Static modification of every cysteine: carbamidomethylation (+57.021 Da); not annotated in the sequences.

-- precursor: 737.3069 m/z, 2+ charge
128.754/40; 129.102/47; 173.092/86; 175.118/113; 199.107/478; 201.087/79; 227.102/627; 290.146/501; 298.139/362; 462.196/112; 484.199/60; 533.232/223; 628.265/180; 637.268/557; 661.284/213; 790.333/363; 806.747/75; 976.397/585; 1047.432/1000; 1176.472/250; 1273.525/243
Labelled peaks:
y1: 175.118
y2: 290.146
y4: 462.196
y5: 533.232
y6: 661.284
y7: 790.333
y9: 976.397
y10: 1047.432
y11: 1176.472
y12: 1273.525
y12++: 637.268
b2: 201.087
b3: 298.139
y12-H2O++: 628.265
a2: 173.092
internal EP-CO: 199.107
internal EP: 227.102
Candidates: {"AEPEAGEEQAGDDR": "secure"}
Modified residues: none
Calculated monoisotopic mass: 1472.6015 Da
Precursor error: -1.6 ppm
Matched intensity: 96%
Backbone bonds with an ion: 10 of 13
Organism: Homo sapiens

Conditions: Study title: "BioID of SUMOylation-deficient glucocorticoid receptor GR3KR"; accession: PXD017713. This one is from Homo sapiens. Sample details: strain: Flp-In 293 T-REx; material: cells; genotype: BirA*-GR3KR SUMOylation-deficient glucocorticoid receptor (K277,293,703R), tetracycline-inducible; treatment: vehicle (ethanol); time: 6 h; extract: Strep-Tactin biotin pull-down. Protein cleavage by trypsin. How were the spectra acquired? On LTQ Orbitrap Elite, using HCD.